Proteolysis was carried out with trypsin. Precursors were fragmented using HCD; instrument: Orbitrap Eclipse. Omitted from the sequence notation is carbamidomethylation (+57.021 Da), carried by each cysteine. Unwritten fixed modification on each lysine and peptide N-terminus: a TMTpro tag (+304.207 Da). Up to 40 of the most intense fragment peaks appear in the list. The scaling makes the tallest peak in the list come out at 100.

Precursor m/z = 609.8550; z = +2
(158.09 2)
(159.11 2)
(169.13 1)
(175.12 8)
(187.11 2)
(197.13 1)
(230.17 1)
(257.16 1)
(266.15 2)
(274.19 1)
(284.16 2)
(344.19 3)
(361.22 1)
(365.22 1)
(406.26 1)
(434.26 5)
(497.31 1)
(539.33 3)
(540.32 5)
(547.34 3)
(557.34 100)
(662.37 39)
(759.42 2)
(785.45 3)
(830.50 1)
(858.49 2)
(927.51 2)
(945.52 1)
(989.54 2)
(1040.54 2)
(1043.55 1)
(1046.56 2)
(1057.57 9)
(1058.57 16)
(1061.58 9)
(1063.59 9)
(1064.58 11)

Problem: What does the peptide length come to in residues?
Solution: Residue count: 8.

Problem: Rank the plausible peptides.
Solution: ELDPVSVR (99%)

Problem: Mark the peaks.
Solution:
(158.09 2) y1-NH3+
(159.11 2) int. VS-CO
(169.13 1) int. PV-CO
(175.12 8) y1+
(187.11 2) int. VS
(197.13 1) int. PV
(230.17 1) ?
(257.16 1) y2-NH3+
(266.15 2) int. PVS-H2O
(274.19 1) y2+
(284.16 2) int. PVS
(344.19 3) y3-NH3+
(361.22 1) y3+
(365.22 1) ?
(406.26 1) a1+
(434.26 5) b1+
(497.31 1) ?
(539.33 3) y5-H2O+
(540.32 5) y5-NH3+
(547.34 3) b2+
(557.34 100) y5+
(662.37 39) b3+
(759.42 2) b4+
(785.45 3) y7+
(830.50 1) a5+
(858.49 2) b5+
(927.51 2) b6-H2O+
(945.52 1) b6+
(989.54 2) ?
(1040.54 2) ?
(1043.55 1) ?
(1046.56 2) ?
(1057.57 9) ?
(1058.57 16) ?
(1061.58 9) ?
(1063.59 9) ?
(1064.58 11) ?